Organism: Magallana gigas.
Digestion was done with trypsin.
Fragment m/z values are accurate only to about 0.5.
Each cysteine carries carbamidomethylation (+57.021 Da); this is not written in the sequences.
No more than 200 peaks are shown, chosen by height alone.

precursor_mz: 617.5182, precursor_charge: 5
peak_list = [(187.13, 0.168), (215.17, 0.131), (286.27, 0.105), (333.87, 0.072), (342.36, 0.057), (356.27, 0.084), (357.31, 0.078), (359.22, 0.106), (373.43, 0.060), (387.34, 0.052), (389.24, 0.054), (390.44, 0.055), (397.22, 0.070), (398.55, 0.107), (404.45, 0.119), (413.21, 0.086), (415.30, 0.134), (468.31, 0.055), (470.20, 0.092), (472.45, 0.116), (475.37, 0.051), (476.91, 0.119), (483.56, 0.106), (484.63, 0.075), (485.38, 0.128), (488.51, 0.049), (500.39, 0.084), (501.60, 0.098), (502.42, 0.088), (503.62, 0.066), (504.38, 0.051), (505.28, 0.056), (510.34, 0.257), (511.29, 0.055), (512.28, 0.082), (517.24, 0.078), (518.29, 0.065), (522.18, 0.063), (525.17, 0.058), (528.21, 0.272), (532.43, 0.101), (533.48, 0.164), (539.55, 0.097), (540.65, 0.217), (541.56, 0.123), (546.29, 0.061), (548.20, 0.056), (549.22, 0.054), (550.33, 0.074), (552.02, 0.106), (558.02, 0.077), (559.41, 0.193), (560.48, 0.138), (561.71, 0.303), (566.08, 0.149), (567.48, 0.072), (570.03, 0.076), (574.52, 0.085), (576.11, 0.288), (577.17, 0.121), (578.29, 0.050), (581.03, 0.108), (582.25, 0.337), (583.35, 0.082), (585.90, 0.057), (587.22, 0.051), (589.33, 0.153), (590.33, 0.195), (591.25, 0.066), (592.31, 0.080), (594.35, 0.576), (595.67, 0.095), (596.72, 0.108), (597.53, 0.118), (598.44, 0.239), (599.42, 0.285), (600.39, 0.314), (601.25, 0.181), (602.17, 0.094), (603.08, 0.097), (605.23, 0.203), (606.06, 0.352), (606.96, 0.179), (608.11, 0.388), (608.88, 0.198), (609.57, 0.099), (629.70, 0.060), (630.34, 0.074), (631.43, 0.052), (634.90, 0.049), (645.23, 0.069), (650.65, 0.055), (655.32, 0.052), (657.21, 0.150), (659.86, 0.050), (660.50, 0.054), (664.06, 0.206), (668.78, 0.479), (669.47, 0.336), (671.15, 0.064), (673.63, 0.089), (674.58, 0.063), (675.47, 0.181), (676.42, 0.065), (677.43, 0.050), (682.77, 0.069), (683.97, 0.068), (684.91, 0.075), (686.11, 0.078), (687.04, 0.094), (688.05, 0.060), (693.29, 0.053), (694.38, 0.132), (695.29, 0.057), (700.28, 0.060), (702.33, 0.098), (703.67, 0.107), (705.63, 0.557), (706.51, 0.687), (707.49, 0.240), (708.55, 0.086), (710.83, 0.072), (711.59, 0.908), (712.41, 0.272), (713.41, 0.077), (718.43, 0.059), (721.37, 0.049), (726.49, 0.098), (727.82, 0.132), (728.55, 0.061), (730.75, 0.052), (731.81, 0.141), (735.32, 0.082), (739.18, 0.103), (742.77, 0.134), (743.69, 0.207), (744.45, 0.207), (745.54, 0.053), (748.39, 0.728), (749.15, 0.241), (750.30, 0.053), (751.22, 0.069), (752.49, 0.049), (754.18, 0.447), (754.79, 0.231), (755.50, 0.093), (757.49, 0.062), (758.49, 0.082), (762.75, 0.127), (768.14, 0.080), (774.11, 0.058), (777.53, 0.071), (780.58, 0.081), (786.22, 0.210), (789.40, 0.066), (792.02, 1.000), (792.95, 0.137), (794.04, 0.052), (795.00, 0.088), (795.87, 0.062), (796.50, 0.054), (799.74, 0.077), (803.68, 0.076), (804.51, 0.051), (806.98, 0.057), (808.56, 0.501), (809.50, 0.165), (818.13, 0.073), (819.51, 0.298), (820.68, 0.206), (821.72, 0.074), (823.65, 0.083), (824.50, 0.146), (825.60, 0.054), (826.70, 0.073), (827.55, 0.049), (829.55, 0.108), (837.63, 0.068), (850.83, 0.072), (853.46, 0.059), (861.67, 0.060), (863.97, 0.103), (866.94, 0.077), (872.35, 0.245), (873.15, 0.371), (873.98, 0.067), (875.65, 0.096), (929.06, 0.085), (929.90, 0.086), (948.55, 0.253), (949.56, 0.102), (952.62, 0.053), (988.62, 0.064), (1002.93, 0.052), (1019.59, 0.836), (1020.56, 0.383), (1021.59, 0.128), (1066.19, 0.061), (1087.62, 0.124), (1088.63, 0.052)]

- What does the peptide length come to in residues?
  24 amino acid residues.

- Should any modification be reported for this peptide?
  None to report.

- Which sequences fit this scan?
  #1 LKDQLLLQQFLQECDELRDWLHDK 0.99

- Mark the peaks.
  485.38 b4 or y7++; 512.28 y4; 582.25 y13+++; 598.44 b5; 668.78 y15+++; 711.59 b6 or y16+++; 754.18 y17+++; 792.02 y18+++; 808.56 y12++; 824.50 b7; 825.60 b7 isotope; 872.35 y13++; 929.06 y14++; 952.62 b8